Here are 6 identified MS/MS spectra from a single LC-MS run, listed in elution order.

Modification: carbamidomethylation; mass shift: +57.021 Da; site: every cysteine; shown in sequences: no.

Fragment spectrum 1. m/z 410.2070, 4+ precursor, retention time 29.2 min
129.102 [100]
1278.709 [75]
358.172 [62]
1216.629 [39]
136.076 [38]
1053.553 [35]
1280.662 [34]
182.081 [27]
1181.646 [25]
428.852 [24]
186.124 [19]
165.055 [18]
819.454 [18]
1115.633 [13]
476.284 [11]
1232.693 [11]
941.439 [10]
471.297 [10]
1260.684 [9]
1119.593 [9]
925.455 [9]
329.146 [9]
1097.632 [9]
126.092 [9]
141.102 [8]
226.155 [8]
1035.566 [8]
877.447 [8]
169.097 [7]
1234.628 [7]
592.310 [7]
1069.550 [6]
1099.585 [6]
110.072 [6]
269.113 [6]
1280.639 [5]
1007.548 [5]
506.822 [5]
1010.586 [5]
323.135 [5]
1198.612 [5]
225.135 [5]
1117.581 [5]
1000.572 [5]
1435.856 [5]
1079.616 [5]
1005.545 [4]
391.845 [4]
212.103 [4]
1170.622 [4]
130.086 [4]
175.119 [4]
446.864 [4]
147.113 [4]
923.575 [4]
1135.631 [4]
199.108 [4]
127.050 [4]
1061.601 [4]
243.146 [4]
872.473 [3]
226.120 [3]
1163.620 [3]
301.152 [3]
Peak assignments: y1 +Y at 182.081; y2 +S at 269.113; y8 at 941.439; y9 +K at 1069.550; y11 +PN at 1280.639; b2 +GK at 186.124; b3 +G at 243.146; b4 +D at 358.172; b10 at 1007.548; b11 +K at 1135.631; y9-CH4SO at 1005.545; y10-CH4SO at 1119.593; b2-NH3 at 169.097; b3-H2O at 225.135; b3-NH3 at 226.120; internal KGD at 301.152; imm(Y) at 136.076
Best hit: GKGDPNKPRGKM(+15.99)SSY
Est. probability: 0.98
Calculated monoisotopic mass: 1636.7991 Da
Protein: High mobility group protein B2 (Hmgb2, P30681)
Location: 2-16
Species: Mus musculus

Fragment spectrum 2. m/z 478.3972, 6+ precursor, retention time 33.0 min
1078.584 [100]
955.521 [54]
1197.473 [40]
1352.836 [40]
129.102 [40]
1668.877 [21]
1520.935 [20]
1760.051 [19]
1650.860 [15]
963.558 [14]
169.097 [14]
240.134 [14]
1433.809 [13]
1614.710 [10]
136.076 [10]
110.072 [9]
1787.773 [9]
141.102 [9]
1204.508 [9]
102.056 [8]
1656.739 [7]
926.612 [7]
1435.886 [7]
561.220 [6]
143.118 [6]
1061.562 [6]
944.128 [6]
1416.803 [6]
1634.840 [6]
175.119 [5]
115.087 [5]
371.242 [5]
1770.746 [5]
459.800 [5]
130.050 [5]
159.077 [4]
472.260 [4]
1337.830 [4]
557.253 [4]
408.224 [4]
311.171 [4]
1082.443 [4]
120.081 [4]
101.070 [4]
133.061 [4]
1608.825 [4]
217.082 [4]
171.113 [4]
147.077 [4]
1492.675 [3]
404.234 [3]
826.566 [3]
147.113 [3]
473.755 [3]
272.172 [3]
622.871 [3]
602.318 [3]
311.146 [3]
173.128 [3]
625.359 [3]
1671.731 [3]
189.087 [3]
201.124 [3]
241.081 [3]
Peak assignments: y1 +R at 175.119; y2 +P at 272.172; y7++ at 404.234; y8 +R at 963.558; y9 +D at 1078.584; y13 at 1668.877; b5 at 561.220; b9 at 1082.443; b10 +D at 1197.473; b14 at 1787.773; y9-NH3 at 1061.562; y13-H2O at 1650.860; b14-NH3 at 1770.746; a2 at 147.077; imm(Q) at 101.070; imm(Y) at 136.076
Best hit: SSRDDYSRDDYRRDDRGPPQRPR
Est. probability: 0.90
Calculated monoisotopic mass: 2864.3411 Da
Protein: Eukaryotic translation initiation factor 4B (Eif4b, Q8BGD9)
Location: 311-333
Species: Mus musculus

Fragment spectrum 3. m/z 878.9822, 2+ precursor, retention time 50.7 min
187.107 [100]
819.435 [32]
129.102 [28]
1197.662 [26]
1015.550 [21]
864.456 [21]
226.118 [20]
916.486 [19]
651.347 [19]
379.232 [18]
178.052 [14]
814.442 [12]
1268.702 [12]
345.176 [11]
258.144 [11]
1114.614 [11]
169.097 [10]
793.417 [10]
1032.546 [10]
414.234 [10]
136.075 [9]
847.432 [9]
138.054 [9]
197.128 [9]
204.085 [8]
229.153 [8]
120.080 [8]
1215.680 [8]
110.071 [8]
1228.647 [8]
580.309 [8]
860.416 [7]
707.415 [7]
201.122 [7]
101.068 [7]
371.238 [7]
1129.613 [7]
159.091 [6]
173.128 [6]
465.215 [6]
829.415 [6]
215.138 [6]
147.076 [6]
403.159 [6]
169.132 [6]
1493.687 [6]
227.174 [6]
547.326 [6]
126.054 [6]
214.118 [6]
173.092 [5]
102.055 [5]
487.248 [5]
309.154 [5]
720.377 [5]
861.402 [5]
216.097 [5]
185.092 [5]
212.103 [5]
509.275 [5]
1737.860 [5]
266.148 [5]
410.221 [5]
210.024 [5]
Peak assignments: y2 +PA at 187.107; y3 +A at 258.144; b2 +NV at 214.118; b6 at 580.309; b7 +A at 651.347; b9 +AA at 793.417; b10 +A at 864.456; b12 +PA at 1032.546; y2-H2O at 169.097; y8-H2O at 707.415; b10-NH3 at 847.432; internal PPA at 266.148
Best hit: NVPPATAAAAPAPVVTAAPA
Est. probability: 0.99
Calculated monoisotopic mass: 1755.9519 Da
Protein: Eukaryotic translation initiation factor 3 subunit F (Eif3f, Q9DCH4)
Location: 9-28
Species: Mus musculus

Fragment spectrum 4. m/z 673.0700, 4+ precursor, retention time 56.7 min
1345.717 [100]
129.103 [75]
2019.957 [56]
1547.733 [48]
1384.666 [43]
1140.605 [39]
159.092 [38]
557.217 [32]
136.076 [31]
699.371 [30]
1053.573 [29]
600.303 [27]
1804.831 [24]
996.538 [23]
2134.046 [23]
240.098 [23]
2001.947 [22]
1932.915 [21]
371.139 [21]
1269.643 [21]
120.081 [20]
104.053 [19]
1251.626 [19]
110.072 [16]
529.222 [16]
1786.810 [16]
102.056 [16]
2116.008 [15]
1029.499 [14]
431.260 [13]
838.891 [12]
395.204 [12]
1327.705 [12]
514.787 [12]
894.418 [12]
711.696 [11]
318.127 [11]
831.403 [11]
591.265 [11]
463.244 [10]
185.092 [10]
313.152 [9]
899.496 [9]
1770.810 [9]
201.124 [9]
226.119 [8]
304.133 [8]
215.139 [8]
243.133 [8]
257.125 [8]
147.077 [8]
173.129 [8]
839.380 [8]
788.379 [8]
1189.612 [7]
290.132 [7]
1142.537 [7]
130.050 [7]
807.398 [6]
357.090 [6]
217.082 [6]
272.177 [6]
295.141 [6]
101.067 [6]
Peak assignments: y3 +RKC at 463.244; y4 +H at 600.303; y5 +V at 699.371; y7 +SI at 899.496; y8 +P at 996.538; y9 +G at 1053.573; y10 +S at 1140.605; y11 +E at 1269.643; y12 +D at 1384.666; y13 +Y at 1547.733; y14++ +E at 838.891; y15 +Q at 1804.831; y16 +K at 1932.915; y17 +S at 2019.957; y18+++ +I at 711.696; b2 +(-17.03)-QQ at 240.098; b3 +M at 371.139; b4 +W at 557.217; b9 at 1142.537; y11-H2O at 1251.626; y15-H2O at 1786.810; y15-NH3++ at 894.418; y17-H2O at 2001.947; y18-NH3 at 2116.008; a4 at 529.222; internal IS-CO at 173.129; internal PS at 185.092; internal IS at 201.124; internal ES at 217.082; internal MW-CO at 290.132; internal MW at 318.127; imm(E) at 102.056; imm(M) at 104.053; imm(H) at 110.072; imm(Y) at 136.076; imm(W) at 159.092
Best hit: (-17.03)-QQMWISKQEYDESGPSIVHRKC
Est. probability: 0.99
Calculated monoisotopic mass: 2688.2425 Da

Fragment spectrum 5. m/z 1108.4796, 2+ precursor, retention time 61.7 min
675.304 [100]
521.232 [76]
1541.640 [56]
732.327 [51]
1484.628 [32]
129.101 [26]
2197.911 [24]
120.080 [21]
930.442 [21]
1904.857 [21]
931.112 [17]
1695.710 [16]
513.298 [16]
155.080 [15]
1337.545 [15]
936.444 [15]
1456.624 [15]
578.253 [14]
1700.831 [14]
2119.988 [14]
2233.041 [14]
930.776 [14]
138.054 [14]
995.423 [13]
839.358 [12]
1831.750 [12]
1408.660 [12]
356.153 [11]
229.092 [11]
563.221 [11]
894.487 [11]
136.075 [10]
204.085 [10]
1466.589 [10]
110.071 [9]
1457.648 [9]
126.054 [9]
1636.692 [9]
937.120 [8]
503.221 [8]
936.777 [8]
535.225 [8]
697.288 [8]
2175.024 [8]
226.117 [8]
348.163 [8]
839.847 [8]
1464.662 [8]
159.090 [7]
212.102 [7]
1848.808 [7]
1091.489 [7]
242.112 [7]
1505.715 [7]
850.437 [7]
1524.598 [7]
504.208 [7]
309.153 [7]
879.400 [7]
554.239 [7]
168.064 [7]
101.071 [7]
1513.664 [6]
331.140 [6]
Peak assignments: y5 at 521.232; y6 +G at 578.253; y7 +P at 675.304; y8 +G at 732.327; y9 +F at 879.400; y16 at 1464.662; y18 +GD at 1636.692; b3 +GGN at 229.092; b10 at 995.423; b15 at 1337.545; b16 +F at 1484.628; b17 +G at 1541.640; b19 +PG at 1695.710; y5-H2O at 503.221; y5-NH3 at 504.208; b6-NH3 at 563.221; b16-H2O at 1466.589; b17-NH3 at 1524.598; b19-H2O++ at 839.358; b19-NH3++ at 839.847; b21-H2O at 1831.750; a16 at 1456.624; internal GP at 155.080; internal GPG at 212.102; internal PGS at 242.112; internal GPGP at 309.153; internal PGSN at 356.153; imm(F) at 120.080
Best hit: GGNFGFGDSRGGGGNFGPGPGSNF
Est. probability: 0.90
Calculated monoisotopic mass: 2214.9467 Da
Protein: Heterogeneous nuclear ribonucleoproteins A2/B1 (Hnrnpa2b1, O88569)
Location: 204-227
Species: Mus musculus

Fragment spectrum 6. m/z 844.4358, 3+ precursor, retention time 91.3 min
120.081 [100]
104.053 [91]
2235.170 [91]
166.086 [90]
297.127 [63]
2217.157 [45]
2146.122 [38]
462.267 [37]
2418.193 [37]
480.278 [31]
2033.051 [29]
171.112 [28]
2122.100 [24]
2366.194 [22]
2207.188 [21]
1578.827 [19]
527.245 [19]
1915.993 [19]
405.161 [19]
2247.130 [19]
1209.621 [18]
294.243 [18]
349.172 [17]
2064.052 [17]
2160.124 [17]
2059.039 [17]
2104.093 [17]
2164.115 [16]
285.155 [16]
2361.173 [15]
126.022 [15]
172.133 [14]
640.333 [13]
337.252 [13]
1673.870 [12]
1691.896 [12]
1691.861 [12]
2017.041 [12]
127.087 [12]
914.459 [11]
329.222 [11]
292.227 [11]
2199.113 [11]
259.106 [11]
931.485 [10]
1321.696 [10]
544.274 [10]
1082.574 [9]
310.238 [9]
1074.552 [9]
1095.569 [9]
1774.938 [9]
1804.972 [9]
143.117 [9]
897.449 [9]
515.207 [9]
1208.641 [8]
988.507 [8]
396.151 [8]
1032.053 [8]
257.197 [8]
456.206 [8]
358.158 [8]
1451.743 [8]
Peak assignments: y1 +F at 166.086; y2 +M at 297.127; y17 at 2059.039; y18 +T at 2160.124; y19 +S at 2247.130; y20 +N at 2361.173; y21 +G at 2418.193; y21++ at 1209.621; b2 +IG at 171.112; b3 +N at 285.155; b6 +STA at 544.274; b9 +IQE at 914.459; b17 at 1915.993; b18++ +F at 1032.053; b19 +T at 2164.115; b19++ at 1082.574; b20 +A at 2235.170; b21 +M at 2366.194; b5-NH3 at 456.206; b6-NH3 at 527.245; b7-NH3 at 640.333; b9-NH3 at 897.449; b19-H2O at 2146.122; b20-H2O at 2217.157; a2 at 143.117; a20 at 2207.188; imm(M) at 104.053; imm(F) at 120.081
Best hit: IGNSTAIQELFKRISEQFTAMF
Est. probability: 0.99
Calculated monoisotopic mass: 2530.2890 Da

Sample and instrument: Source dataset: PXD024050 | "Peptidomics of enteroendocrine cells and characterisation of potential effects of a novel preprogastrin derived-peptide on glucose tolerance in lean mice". Derived from Mus musculus. FACS-sorted cells or tissue homogenised in 6 M guanidine HCl, 80% acetonitrile precipitation, HLB µElution SPE, reduction and alkylation; nano-flow LC-MS/MS on Q Exactive Plus, data-dependent acquisition, PEAKS identification. Prep note: protease digestion skipped.